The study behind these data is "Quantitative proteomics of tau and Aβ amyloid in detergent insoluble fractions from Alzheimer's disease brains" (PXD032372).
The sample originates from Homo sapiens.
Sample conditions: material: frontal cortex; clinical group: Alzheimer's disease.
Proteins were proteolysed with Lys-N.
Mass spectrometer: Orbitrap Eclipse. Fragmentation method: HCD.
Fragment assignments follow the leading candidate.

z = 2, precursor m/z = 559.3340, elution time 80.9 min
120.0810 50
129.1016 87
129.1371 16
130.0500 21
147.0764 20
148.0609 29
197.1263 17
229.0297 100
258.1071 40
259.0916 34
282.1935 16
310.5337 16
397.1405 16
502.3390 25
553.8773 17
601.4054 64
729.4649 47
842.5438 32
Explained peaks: Imm-F 120.08; y1-H2O 130.05; y1 148.06; y2-H2O 258.11; y2-NH3 259.09; b4 502.34; b5 601.41; b6 729.46; b7 842.54
Possible identities:
  KLFLVQLQE (99%)
Modifications: none; Precursor error: -0.8 ppm; Matched intensity: 53%; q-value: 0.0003; Protein match: Cleavage and polyadenylation specificity factor subunit 5 (NUDT21, O43809); Taxon: Homo sapiens; Residues whose order the peaks leave open: K1-L4